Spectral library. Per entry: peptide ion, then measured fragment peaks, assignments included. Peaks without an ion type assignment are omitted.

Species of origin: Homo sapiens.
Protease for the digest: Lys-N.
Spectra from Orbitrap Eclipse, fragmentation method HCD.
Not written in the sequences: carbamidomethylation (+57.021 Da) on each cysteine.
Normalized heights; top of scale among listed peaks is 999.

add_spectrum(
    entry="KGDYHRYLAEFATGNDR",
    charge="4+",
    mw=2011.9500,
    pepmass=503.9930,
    x=[120.081,129.113,136.076,175.119,404.189,461.210,508.751,517.264,552.781,562.256,608.293,608.795,615.283,617.303,633.300,726.357,726.853],
    y=[978,101,147,153,107,500,90,132,298,712,88,157,213,999,153,87,138],
    annotation=["immonium F","immonium R","immonium Y","y1","y3","y4","b8-17(2+)","b8(2+)","b9(2+)","y5","b10-18(2+)","b10-17(2+)","y6-18","b10(2+)","y6","b12(2+)","b12(2+) 13C"]
)
Certainty: confident, 99%